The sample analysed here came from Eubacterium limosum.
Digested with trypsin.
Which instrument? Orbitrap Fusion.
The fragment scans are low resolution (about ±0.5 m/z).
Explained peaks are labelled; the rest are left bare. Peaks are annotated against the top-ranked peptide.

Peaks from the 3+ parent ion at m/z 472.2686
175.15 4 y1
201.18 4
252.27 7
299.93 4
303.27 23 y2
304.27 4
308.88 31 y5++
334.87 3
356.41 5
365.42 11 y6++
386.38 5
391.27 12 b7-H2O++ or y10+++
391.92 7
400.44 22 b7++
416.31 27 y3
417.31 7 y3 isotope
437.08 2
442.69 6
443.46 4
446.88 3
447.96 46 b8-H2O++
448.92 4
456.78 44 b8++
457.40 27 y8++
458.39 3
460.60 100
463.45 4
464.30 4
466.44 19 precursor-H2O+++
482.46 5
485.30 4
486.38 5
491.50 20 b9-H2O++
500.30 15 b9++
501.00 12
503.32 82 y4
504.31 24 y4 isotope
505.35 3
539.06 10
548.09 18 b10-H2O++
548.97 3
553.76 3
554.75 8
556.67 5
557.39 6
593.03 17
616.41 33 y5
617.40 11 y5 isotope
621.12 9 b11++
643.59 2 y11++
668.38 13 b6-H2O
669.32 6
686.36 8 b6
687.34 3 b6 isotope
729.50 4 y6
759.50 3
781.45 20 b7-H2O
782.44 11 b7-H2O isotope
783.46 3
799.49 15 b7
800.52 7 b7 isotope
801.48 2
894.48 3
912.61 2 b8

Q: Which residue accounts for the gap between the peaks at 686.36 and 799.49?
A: Spacing 113.13 -> leucine or isoleucine (L/I), residue mass 113.08.

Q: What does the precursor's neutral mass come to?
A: The neutral mass is 1413.784 Da, from (m/z − 1.00728) × 3.

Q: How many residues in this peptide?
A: The peptide has 12 residues.

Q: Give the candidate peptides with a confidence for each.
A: EDKEALLLSLQR (almost certain)

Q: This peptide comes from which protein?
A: V-type ATP synthase subunit I (PTZ04_08250, A0ABT5UMZ5), residues 15 to 26; number of other genes with the same peptide: 2.

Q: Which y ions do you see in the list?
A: y1, y2, y3, y4, y5, y6, y8 and y11.